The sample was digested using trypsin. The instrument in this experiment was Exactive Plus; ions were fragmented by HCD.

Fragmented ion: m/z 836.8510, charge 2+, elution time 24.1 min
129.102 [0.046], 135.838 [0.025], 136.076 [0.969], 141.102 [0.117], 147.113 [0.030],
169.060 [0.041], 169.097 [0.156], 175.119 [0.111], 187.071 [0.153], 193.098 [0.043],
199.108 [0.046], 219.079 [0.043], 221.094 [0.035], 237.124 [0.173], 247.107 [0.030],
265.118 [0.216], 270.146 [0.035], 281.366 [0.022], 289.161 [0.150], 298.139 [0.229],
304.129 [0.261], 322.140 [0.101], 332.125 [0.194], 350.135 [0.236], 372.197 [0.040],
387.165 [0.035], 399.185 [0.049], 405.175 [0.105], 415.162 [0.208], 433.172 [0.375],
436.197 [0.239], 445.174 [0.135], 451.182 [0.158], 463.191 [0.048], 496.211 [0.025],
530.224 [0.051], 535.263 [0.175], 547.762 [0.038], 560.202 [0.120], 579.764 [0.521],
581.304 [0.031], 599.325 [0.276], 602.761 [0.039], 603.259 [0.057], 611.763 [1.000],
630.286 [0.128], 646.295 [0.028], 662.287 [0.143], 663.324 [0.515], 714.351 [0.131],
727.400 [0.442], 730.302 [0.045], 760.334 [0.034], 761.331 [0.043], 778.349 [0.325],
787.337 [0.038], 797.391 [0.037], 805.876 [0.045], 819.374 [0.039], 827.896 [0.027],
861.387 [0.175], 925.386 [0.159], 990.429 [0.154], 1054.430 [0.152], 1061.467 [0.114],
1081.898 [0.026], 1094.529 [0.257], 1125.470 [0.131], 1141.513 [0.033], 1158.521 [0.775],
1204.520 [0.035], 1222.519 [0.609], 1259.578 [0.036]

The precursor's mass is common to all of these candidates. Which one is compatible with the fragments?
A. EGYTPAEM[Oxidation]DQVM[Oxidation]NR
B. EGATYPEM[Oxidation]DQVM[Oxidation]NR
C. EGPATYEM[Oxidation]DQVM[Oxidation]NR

A fits best. Matched fragment ions of the b and y series: 15 for A, 10 for B and 10 for C.

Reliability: near certain
Assignments:
136.076 → Y immonium
141.102 → PA-CO internal
169.060 → b(2)-H2O
169.097 → PA internal
175.119 → y(1)
187.071 → b(2)
193.098 → GY-CO internal
199.108 → TP internal
221.094 → GY internal
237.124 → YT-CO internal
247.107 → YT-H2O internal
265.118 → YT internal
270.146 → TPA internal
289.161 → y(2)
298.139 → PAE internal
322.140 → a(3)
332.125 → b(3)-H2O
350.135 → b(3)
372.197 → y(3)-CH4SO
399.185 → TPAE internal
433.172 → b(4)-H2O
436.197 → y(3)
445.174 → PAEM[Oxidation] internal
451.182 → b(4)
530.224 → b(5)-H2O
535.263 → y(4)
560.202 → PAEM[Oxidation]D internal
579.764 → y(10)-CH4SO^2+
599.325 → y(5)-CH4SO
602.761 → y(10)-H2O^2+
603.259 → y(10)-H2O^2+ 13C
611.763 → y(10)^2+
630.286 → y(11)-CH4SO^2+
646.295 → y(5)-NH3
662.287 → y(11)^2+
663.324 → y(5)
714.351 → y(6)-CH4SO
730.302 → b(7)-H2O
760.334 → y(6)-H2O
761.331 → y(6)-NH3
778.349 → y(6)
861.387 → y(7)-CH4SO
925.386 → y(7)
990.429 → y(8)-CH4SO
1054.430 → y(8)
1061.467 → y(9)-CH4SO
1125.470 → y(9)
1158.521 → y(10)-CH4SO
1222.519 → y(10)